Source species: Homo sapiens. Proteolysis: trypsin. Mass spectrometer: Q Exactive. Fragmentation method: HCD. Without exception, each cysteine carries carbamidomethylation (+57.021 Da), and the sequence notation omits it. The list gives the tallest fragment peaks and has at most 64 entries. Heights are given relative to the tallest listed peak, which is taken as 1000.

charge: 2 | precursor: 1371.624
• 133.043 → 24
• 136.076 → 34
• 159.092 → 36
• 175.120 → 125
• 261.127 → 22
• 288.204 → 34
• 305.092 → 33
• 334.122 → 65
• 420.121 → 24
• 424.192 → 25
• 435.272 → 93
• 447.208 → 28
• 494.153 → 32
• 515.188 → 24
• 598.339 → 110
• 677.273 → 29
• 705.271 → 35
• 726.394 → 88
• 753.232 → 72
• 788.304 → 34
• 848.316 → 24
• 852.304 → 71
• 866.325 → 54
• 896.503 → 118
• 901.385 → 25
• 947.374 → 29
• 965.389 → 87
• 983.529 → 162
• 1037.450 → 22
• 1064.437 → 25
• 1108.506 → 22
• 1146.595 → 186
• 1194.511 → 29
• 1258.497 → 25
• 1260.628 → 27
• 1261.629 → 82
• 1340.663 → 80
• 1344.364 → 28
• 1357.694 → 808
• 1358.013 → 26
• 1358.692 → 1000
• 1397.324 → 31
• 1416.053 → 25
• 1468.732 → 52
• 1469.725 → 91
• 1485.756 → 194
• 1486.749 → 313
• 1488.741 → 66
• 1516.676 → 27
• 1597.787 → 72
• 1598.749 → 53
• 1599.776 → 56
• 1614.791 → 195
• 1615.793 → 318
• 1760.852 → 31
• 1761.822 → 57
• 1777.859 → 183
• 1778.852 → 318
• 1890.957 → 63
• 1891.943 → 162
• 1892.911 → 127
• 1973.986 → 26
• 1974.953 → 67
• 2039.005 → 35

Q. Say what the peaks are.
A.
175.120 → y1 +R
288.204 → y2 +L
435.272 → y3 +F
598.339 → y4 +Y
726.394 → y5 +Q
896.503 → y7 +GL
983.529 → y8 +S
1146.595 → y9 +Y
1260.628 → y10 +N
1357.694 → y11 +P
1485.756 → y12 +Q
1614.791 → y13 +E
1777.859 → y14 +Y
1890.957 → y15 +L
705.271 → b6
852.304 → b7 +M(+15.99)
965.389 → b8 +L
1340.663 → y11-NH3
1468.732 → y12-NH3
1597.787 → y13-NH3
1760.852 → y14-NH3
1973.986 → y16-CH4SO
788.304 → b7-CH4SO
901.385 → b8-CH4SO
947.374 → b8-H2O
677.273 → a6
261.127 → internal M(+15.99)L
305.092 → internal SGC
334.122 → internal WM(+15.99)
420.121 → internal DSGC
424.192 → internal M(+15.99)LY
447.208 → internal WM(+15.99)L
494.153 → internal CWM(+15.99)
133.043 → C(cam) immonium
136.076 → Y immonium
159.092 → W immonium
1358.692 → y11 isotope
1469.725 → y12-NH3 isotope
1486.749 → y12 isotope
1615.793 → y13 isotope
1778.852 → y14 isotope

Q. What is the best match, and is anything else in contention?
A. VDSGCWM(+15.99)LYEQPNYSGLQYFLR - almost certain

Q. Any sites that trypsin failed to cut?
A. Zero.

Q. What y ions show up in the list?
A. y1, y2, y3, y4, y5, y7, y8, y9, y10, y11, y12, y13, y14 and y15.

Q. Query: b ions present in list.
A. b6, b7 and b8.